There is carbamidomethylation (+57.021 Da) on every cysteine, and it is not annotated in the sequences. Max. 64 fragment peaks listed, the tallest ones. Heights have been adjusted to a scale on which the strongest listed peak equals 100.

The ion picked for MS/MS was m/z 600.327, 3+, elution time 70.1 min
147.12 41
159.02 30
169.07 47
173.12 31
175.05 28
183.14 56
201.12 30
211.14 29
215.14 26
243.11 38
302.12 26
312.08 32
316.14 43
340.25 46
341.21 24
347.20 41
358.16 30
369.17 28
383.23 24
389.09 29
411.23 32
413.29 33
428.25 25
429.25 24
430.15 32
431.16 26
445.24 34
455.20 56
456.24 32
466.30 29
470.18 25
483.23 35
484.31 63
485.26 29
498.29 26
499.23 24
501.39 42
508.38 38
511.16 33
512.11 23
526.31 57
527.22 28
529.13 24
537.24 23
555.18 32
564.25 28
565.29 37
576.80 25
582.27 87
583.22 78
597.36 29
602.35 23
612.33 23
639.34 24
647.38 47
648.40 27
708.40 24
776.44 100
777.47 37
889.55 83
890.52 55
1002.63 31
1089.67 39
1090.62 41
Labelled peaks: 147.12 [y_1]; 169.07 [b_2]; 347.20 [y_3]; 383.23 [a_4]; 411.23 [b_4]; 445.24 [y_7^2]; 466.30 [y_4-H2O]; 484.31 [y_4]; 498.29 [a_5]; 526.31 [b_5]; 576.80 [b_11^2 or y_15^3]; 597.36 [b_6]; 647.38 [y_5]; 776.44 [y_6]; 777.47 [y_6 M+1]; 889.55 [y_7]; 890.52 [y_7 M+1]; 1002.63 [y_8]; 1089.67 [y_9]
Best match: APLEDALSLLEYHSLK (almost certain, 99%)
Modifications: none
Elemental formula: C82H131N19O26
Intensity explained: 36%
Bond coverage: 12 of 15
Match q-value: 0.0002
From protein: Uncharacterized protein (Tb05.27M3.474, Q57Z60)
Protein positions: 2960-2975
Protein's organism: Trypanosoma brucei
Precursor neutral mass: 1797.959 Da
Order not shown by the fragments: A1-P2, L3-E4, S14-L15

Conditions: Species: Trypanosoma brucei. Biotin labelling (100 µM, 20 min), mitochondrial isolation, streptavidin bead pulldown, SDS-aided on-bead precipitation and trypsin digestion; nano-LC on a 65 cm CSH C18 column, Orbitrap Fusion Lumos, DDA with HCD and ion trap MS2. The sample: strain: procyclic form 29-13; material: mitochondrial extract; extract: streptavidin pulldown of biotinylated proteins; genotype: RESC6-TurboID, RESC14 RNAi. Protein cleavage by trypsin. Fragmentation: HCD; instrument: Orbitrap Fusion Lumos. MS2 resolution: low (0.5 m/z tolerance).